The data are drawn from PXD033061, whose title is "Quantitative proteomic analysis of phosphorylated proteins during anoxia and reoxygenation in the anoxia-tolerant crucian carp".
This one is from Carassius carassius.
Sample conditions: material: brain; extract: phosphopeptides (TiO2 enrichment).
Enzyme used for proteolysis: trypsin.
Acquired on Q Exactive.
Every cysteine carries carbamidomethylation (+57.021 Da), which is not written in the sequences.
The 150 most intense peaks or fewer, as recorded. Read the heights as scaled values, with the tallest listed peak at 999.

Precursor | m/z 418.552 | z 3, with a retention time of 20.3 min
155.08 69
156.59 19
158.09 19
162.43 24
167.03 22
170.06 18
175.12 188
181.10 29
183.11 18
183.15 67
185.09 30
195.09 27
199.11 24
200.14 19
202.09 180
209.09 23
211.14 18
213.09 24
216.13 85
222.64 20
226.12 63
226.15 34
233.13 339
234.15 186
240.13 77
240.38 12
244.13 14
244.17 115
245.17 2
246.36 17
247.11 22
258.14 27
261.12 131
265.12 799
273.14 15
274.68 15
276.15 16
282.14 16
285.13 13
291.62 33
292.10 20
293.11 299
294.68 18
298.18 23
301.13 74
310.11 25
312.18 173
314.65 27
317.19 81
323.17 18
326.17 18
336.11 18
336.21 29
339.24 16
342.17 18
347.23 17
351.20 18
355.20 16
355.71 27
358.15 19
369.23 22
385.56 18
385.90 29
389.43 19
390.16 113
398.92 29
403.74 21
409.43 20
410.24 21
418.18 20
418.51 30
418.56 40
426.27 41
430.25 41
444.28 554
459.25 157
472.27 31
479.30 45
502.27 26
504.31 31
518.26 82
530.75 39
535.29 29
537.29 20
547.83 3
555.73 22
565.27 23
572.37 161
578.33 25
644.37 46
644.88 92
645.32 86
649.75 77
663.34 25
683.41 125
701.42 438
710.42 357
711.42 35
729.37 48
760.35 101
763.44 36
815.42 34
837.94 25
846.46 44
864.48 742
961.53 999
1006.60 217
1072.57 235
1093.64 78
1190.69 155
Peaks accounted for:
234.15 y2
347.23 y3
444.28 y4
222.64 y4++
572.37 y5
701.42 y6
864.48 y7
961.53 y8
293.11 b2
390.16 b3
216.13 y2-H2O
426.27 y4-H2O
683.41 y6-H2O
846.46 y7-H2O
472.27 y8-H2O++
1072.57 y9-H2O
265.12 a2
183.15 int. PI-CO
211.14 int. PI
226.15 int. KP
233.13 int. PY-CO
240.13 int. EK-H2O
258.14 int. EK
261.12 int. PY
298.18 int. PIS
339.24 int. KPI
355.20 int. EKP
518.26 int. PYEK
Hits:
* YEPYEKPISK (very strong, 99%)
Mods: none | Molecular formula: C59H88N12O18 | Intensity explained: 60% | Bond coverage: 7 of 9 | Protein match: Microtubule-associated protein 1B-like isoform X1 (LOC113066880, A0A6P6ME03) | Location: 2379-2388 | Order taken from the database: Y1-E2, S9-K10